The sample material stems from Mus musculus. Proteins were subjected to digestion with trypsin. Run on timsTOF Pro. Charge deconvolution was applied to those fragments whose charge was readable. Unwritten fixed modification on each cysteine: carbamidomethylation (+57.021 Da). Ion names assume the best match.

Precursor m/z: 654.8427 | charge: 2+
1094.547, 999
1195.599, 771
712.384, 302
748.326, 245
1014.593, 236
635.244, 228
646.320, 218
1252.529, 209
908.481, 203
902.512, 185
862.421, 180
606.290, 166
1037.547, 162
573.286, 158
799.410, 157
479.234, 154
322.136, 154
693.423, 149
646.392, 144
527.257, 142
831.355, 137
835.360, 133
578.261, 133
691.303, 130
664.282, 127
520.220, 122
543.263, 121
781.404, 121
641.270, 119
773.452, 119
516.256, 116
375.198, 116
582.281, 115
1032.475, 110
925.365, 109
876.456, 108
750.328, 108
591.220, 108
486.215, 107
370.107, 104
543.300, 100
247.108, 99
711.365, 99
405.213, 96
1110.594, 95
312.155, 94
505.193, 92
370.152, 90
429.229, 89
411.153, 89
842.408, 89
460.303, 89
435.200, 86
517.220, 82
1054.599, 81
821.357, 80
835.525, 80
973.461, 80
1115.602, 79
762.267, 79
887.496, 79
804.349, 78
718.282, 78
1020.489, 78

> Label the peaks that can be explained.
646.39  y5
908.48  y7 +DF
1037.55  y8 +E
1094.55  y9 +G
1195.60  y10 +T
1020.49  y8-17
831.36  b7-18
646.32  p-17(2+)

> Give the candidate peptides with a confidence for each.
ITGEDFWLLSK, 99%

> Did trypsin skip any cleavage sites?
None.

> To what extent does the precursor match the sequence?
Computed m/z 654.8454, giving -4.1 ppm error.

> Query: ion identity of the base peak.
The signal at m/z 1094.547 corresponds to y9, namely the last 9 residues (GEDFWLLSK), charge 1+.

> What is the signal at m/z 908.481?
m/z 908.481 is due to y7, that is, the last 7 residues (DFWLLSK), charge 1+.